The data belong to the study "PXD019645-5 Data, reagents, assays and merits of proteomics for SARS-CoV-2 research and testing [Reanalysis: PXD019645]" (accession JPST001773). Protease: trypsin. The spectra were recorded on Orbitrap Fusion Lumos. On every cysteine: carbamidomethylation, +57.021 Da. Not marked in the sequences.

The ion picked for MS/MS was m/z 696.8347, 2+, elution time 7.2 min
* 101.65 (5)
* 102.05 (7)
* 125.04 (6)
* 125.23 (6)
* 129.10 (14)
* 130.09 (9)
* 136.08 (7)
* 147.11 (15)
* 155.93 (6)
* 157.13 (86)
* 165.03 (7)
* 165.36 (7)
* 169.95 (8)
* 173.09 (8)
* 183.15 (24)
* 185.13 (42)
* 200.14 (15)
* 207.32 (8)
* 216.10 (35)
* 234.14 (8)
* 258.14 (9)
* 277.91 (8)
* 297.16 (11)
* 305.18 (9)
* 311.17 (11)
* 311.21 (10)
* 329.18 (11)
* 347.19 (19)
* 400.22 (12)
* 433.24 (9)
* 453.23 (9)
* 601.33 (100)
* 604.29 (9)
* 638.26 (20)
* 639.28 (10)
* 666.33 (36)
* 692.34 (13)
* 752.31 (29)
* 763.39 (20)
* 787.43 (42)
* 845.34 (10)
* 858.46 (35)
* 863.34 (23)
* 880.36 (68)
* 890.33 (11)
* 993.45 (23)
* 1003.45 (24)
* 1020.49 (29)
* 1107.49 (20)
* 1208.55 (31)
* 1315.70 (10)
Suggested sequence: ALTNIQNCMAEK (prob. 0.99)
PTMs: only the fixed ones
Matched intensity: 47%
Backbone bonds with an ion: 8 of 11
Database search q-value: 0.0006
Precursor neutral mass: 1391.655 Da
Identified fragments:
157.13: a2+
880.36: y7+
185.13: b2+
216.10: int TN
1208.55: y10+
752.31: y6+
863.34: y7-NH3+
993.45: y8+
1107.49: y9+
638.26: y5+
347.19: y3+
147.11: y1+
129.10: y1-H2O+
400.22: b4+
329.18: y3-H2O+
130.09: y1-NH3+
258.14: y2-H2O+
102.05: imm. E